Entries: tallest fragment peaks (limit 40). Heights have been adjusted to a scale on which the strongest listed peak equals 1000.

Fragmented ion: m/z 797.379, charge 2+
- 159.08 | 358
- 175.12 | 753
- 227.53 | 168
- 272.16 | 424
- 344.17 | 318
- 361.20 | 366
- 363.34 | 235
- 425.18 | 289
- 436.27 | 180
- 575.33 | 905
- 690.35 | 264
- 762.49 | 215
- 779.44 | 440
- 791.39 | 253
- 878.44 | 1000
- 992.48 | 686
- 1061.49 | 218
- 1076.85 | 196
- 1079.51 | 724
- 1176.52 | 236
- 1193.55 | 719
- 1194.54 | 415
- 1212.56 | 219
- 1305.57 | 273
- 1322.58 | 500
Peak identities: 878.44 is y7+ | 575.33 is y4+ | 175.12 is y1+ | 1079.51 is y9+ | 1193.55 is y10+ | 992.48 is y8+ | 1322.58 is y11+ | 272.16 is b3+ | 361.20 is y2+ | 159.08 is b2+ | 344.17 is y2-NH3+ | 1305.57 is y11-NH3+ | 690.35 is y5+ | 791.39 is y6+ | 1176.52 is y10-NH3+ | 1061.49 is y9-H2O+
Shortlist:
#1 TGLENSNSTDTLWR [near certain]
Modified residues: none; Formula: C66H104N20O26; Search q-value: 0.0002; From protein: MAX gene-associated protein (MGA, Q8IWI9); Position in protein: 2971-2984; Protein's organism: Homo sapiens; Neutral mass: 1592.743 Da

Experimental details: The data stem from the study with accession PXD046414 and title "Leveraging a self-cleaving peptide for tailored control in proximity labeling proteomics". The sample was obtained from Homo sapiens. Sample details: material: cells; extract: streptavidin pull-down of biotinylated proteins. The peptides result from digestion with trypsin. The instrument in this experiment was Q Exactive HF. The peak lists were processed by MaxQuant, which moves fragments of known charge to their 1+ m/z.